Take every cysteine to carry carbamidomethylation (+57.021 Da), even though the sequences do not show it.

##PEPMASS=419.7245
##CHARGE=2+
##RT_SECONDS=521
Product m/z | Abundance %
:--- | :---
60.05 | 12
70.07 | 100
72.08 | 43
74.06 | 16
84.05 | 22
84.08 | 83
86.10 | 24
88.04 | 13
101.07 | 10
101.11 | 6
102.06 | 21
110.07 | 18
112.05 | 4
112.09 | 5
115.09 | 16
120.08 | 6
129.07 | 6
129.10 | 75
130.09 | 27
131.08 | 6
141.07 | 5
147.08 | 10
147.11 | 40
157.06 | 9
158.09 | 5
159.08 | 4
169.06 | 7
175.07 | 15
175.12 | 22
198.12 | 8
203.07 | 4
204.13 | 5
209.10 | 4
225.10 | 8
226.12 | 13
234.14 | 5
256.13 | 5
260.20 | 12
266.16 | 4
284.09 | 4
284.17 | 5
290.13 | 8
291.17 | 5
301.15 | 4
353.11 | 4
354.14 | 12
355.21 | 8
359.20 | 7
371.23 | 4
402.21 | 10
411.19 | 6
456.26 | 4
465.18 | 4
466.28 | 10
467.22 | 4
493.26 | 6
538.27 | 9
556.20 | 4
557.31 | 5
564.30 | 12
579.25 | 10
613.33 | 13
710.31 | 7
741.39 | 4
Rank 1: PQSHELK - 80%
Neutral mass: 837.434 Da
Assigned peaks:
60.05,imm S
70.07,imm P
84.05,imm E-H2O
84.08,imm K-NH3
86.10,imm L/I
101.07,imm Q
101.11,imm K
102.06,imm E
110.07,imm H
129.10,y1-H2O
130.09,y1-NH3
147.11,y1
198.12,a2
226.12,b2
260.20,y2
290.13,b5^2+
354.14,internal SHE
371.23,y3-H2O
467.22,internal SHEL
579.25,b5
613.33,y5
741.39,y6

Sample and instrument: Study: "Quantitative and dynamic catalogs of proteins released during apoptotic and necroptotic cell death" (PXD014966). Species sampled: Homo sapiens. Conditions of this sample: treatment: vehicle (DMSO); time: 7 h; method: label-free. Digestion of the proteins employed trypsin. Fragment ions were generated by HCD.